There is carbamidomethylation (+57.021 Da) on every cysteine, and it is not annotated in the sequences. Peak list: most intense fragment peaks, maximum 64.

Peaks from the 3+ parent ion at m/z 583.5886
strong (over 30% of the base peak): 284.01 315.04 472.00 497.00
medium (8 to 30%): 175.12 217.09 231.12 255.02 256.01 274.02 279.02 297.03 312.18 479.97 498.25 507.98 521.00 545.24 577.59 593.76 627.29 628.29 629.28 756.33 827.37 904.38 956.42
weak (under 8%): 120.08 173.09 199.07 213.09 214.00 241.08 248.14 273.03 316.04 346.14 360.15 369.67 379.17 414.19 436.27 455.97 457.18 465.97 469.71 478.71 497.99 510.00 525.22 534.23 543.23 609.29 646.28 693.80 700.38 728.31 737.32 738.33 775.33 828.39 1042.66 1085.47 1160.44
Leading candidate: QFSEATEEAEEGEHR - firm, 99%
Mods: none | Chemical formula: C71H105N21O31 | Theoretical neutral mass: 1747.7285 Da | Precursor mass error: +8.8 ppm | Matched intensity: 38% | Protein: Testis-specific protein 10-interacting protein (TSGA10IP, Q3SY00) | Precursor neutral mass: 1747.744 Da | Residues the ladder does not order: Q1-F2, G12-E13
Fragment ions: 120.08: imm(F); 175.12: y1; 248.14: a2; 312.18: y2; 346.14: b3-NH3; 360.15: internal TEE; 369.67: y6-H2O++; 414.19: y7++; 469.71: y8-H2O++; 478.71: y8++; 498.25: y4; 534.23: y9-H2O++; 543.23: y9++; 545.24: b5-H2O; 577.59: precursor-H2O+++; 593.76: y10++; 609.29: y5-H2O; 627.29: y5; 629.28: y11++; 646.28: b6-H2O; 693.80: y12++; 728.31: y13-H2O++; 737.32: y13++; 738.33: y6-H2O; 756.33: y6; 775.33: b7-H2O; 827.37: y7; 904.38: b8-H2O; 956.42: y8; 1085.47: y9

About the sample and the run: Biological source: Homo sapiens. Fragmentation was done with HCD.